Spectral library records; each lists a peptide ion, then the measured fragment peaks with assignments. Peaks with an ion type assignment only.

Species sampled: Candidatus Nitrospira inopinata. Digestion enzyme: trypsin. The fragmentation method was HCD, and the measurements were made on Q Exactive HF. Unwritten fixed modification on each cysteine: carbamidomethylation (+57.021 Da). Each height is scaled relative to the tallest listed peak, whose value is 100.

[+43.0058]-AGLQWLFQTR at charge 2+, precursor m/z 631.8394
mz:101.072 int:15 [imm. Q];
mz:115.051 int:13 [b1];
mz:120.081 int:8 [imm. F];
mz:143.118 int:17 [internal-GL-28];
mz:171.113 int:13 [internal-GL];
mz:172.072 int:30 [b2];
mz:175.120 int:19 [y1];
mz:242.151 int:20 [internal-LQ];
mz:257.161 int:35 [a3];
mz:259.141 int:5 [y2-17];
mz:276.136 int:4 [internal-FQ];
mz:276.167 int:17 [y2];
mz:285.156 int:46 [b3];
mz:287.151 int:6 [internal-QW-28];
mz:299.172 int:17 [internal-GLQ];
mz:315.146 int:6 [internal-QW];
mz:387.200 int:5 [y3-17];
mz:404.226 int:20 [y3];
mz:413.216 int:11 [b4];
mz:428.231 int:5 [internal-LQW];
mz:480.758 int:18 [y7-18^2];
mz:534.268 int:5 [y4-17];
mz:551.295 int:66 [y4];
mz:582.268 int:4 [b5-17];
mz:599.295 int:10 [b5];
mz:664.379 int:63 [y5];
mz:833.433 int:4 [y6-17];
mz:850.459 int:100 [y6];
mz:960.509 int:5 [y7-18];
mz:961.493 int:17 [y7-17];
mz:978.518 int:56 [y7];
mz:1148.624 int:11 [y9]
Match confidence: high